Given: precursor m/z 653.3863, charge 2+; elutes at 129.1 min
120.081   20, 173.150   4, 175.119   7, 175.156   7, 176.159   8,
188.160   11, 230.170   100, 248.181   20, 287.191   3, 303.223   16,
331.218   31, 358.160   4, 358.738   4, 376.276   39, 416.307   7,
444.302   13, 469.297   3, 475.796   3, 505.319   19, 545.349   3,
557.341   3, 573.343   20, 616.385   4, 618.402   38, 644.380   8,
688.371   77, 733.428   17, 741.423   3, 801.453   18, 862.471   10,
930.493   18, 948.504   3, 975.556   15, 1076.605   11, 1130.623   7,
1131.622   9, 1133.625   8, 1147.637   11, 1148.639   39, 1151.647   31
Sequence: [+229.1629]-TLEDIEK[+229.1629] (confidence 0.50); else [+229.1629]-TLEDLEK[+229.1629] (confidence 0.50)
Assigned peaks (best match): 376.28 is y1; 505.32 is y2; 618.40 is y3; 733.43 is y4; 862.47 is y5; 975.56 is y6; 331.22 is b1; 444.30 is b2; 573.34 is b3; 688.37 is b4; 801.45 is b5; 930.49 is b6; 303.22 is a1; 416.31 is a2; 545.35 is a3; 644.38 is precursor-H2O(2+); 358.16 is internal-LED; 230.17 is whole tag

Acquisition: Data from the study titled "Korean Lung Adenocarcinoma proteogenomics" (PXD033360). The sample material stems from Homo sapiens. Recorded for this sample: material: lung tissue; clinical group: never-smoker lung adenocarcinoma without EGFR or ALK alteration; extract: tryptic peptides, high-pH reversed-phase fraction, global proteome; fraction: 7. Protease: trypsin. The instrument in this experiment was Q Exactive; ions were fragmented by HCD.